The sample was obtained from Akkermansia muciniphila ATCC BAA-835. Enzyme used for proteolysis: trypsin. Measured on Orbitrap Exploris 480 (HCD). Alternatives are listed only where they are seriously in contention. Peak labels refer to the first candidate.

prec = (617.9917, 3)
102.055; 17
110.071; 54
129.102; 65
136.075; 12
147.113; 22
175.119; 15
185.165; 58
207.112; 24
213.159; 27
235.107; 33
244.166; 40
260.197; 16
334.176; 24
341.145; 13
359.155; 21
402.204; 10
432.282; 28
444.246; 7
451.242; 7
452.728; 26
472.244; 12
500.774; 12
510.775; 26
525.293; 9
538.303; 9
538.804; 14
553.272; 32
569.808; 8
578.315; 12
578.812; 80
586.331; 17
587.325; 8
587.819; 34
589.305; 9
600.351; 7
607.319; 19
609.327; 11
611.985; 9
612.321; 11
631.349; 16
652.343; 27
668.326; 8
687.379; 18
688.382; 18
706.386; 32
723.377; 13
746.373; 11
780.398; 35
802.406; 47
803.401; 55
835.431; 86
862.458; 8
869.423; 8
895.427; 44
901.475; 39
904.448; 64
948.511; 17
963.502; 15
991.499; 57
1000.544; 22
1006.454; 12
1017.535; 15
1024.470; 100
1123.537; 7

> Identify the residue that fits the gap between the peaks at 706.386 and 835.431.
Delta = 129.045; match: glutamate (E) (residue mass 129.043).

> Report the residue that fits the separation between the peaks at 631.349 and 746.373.
The gap equals 115.024 and corresponds to aspartate (D), which has a residue mass of 115.027.

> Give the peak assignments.
y1 +R = 175.119 | y5 = 631.349 | y6 +D = 746.373 | y7 +G = 803.401 | y7++ = 402.204 | y8 +T = 904.448 | y8++ = 452.728 | y9 +I = 1017.535 | b5 = 607.319 | b6 +V = 706.386 | b7 +E = 835.431 | b8 +I = 948.511 | b9++ +T = 525.293 | b5-H2O = 589.305 | b6-H2O = 688.382 | p-H2O+++ = 611.985 | p-NH3+++ = 612.321 | imm(E) = 102.055 | imm(Y) = 136.075

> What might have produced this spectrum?
SRVYTVEITGDEQKAR - 99%
Probable co-eluting peptide: LVEDGAVYQSR, 2+, precursor 618.82. Ions: b2 = 213.159 | y4 = 553.272 | y5 = 652.343 | y6 = 723.377 | y7 = 780.398 | y8 = 895.427 | y9 = 1024.470 | y10 = 1123.537